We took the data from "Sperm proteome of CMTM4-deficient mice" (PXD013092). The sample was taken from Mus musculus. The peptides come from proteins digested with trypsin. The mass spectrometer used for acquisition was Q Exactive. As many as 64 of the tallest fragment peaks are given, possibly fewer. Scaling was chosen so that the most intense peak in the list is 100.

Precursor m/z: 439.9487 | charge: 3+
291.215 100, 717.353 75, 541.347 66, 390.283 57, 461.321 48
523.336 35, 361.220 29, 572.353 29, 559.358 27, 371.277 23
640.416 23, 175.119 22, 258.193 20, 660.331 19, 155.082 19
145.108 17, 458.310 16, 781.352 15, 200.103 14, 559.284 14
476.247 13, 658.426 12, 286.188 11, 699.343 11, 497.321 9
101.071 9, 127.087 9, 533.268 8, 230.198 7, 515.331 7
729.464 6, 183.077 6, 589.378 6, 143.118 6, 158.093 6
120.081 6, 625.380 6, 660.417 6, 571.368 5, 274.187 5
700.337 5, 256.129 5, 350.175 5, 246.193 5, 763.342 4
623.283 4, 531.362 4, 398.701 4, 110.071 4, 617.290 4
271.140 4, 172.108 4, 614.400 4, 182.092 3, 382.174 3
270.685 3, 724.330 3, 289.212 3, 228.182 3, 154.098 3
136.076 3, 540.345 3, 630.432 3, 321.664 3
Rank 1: [+144.1021]-LLSTVAQAVK[+144.1021] (confident, 99%)
Calculated monoisotopic mass: 1316.8271 Da
Error: -2.2 ppm
Explained intensity: 56%
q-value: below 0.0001
Species: Mus musculus
Assignments:
immonium Q 101.071
tag ion 145.108
internal AQ-CO 172.108
internal AQ 200.103
a1 230.198
b1 258.193
internal AQA 271.140
y1-NH3 274.187
y1 291.215
b2 371.277
y2 390.283
b3 458.310
y3 461.321
a4 531.362
b4-H2O 541.347
b4 559.358
y4-H2O 571.368
y4-NH3 572.353
y4 589.378
a5 630.432
b5-H2O 640.416
b5 658.426
y5 660.417
b6 729.464